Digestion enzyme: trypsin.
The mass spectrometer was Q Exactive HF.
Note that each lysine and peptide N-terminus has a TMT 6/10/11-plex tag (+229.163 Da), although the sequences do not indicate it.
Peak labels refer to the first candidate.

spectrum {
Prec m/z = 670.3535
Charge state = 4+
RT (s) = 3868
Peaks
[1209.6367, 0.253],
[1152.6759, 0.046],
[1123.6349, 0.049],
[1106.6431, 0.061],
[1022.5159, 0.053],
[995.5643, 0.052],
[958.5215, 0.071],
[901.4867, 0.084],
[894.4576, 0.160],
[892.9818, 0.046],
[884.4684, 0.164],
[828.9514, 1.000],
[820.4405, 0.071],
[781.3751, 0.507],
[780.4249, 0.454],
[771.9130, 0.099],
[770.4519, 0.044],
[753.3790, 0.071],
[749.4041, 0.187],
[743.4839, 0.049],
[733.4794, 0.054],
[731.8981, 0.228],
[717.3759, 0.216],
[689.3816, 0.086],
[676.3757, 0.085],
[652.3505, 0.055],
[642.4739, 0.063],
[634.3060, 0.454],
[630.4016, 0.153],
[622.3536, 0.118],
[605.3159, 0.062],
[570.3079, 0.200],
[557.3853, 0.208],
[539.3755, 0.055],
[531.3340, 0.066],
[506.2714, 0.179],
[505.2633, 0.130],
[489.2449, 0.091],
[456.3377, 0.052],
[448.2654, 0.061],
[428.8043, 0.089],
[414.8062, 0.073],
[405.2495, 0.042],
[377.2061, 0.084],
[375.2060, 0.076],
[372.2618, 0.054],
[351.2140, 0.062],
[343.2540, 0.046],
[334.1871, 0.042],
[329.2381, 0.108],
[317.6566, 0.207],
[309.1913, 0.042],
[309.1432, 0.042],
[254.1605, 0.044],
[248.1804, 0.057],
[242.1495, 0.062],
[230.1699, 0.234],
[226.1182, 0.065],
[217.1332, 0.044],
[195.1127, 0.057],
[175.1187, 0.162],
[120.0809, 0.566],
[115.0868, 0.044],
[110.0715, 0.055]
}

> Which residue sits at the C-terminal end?
Arginine, i.e. R.

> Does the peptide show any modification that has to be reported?
Yes, oxidation on M1.

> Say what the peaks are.
- 175.1187: y1 +R
- 506.2714: y4 +PFS
- 676.3757: y6 +AV
- 901.4867: y8 +PQ
- 1209.6367: y11 +PPN
- 605.3159: y11²⁺
- 731.8981: y13²⁺ +PR
- 780.4249: y14²⁺ +P
- 828.9514: y15²⁺ +P
- 892.9818: y16²⁺ +Q
- 377.2061: b1 +M[Oxidation]
- 505.2633: b2 +Q
- 634.3060: b3 +E
- 781.3751: b4 +F
- 894.4576: b5 +L
- 1022.5159: b6 +Q
- 489.2449: y4-NH3
- 884.4684: y8-NH3
- 771.9130: y14-NH3²⁺
- 820.4405: y15-NH3²⁺
- 570.3079: b3-CH4SO
- 717.3759: b4-CH4SO
- 958.5215: b6-CH4SO
- 753.3790: a4
- 195.1127: internal PP
- 226.1182: internal QP
- 242.1495: internal LQ
- 254.1605: internal PR
- 351.2140: internal PPR
- 448.2654: internal PPPR
- 120.0809: imm. F
- 230.1699: tag ion

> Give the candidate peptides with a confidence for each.
M[Oxidation]QEFLQPPPRPPNPQAVPFSR
Assignment confidence: confident